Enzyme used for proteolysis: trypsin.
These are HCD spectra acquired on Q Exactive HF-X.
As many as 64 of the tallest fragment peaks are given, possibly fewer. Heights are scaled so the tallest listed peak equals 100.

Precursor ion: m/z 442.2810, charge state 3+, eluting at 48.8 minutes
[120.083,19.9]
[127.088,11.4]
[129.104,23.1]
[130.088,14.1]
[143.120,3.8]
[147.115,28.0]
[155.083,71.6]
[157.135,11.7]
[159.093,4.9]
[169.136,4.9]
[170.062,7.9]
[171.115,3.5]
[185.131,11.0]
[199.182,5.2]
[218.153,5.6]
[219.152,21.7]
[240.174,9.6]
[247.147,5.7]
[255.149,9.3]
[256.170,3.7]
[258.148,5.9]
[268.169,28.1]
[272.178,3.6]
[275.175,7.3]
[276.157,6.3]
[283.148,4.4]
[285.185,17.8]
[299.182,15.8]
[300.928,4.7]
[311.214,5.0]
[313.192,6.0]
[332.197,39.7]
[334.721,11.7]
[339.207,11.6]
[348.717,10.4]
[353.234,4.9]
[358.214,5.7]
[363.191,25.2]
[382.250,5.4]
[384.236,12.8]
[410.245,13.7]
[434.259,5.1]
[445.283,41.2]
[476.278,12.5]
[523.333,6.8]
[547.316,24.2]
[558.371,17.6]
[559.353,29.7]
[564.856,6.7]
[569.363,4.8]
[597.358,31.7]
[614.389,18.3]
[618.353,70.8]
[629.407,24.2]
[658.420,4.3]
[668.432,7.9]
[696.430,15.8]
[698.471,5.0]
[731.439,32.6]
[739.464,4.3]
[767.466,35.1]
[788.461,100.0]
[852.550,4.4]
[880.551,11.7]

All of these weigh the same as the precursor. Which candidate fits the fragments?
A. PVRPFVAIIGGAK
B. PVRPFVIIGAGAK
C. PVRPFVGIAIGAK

Candidate A.

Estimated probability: 99%
Interpreted peaks: 120.083 Imm-F, 129.104 y1-H2O, 130.088 y1-NH3, 147.115 y1, 169.136 a2, 218.153 y2, 258.148 y3-NH3, 275.175 y3, 299.182 b5(2+), 332.197 y4, 348.717 b6(2+), 353.234 b3, 384.236 b7(2+), 445.283 y5, 558.371 y6, 564.856 y11(2+), 569.363 a5, 597.358 b5, 614.389 y12(2+), 629.407 y7, 668.432 a6, 696.430 b6, 767.466 b7, 852.550 a8, 880.551 b8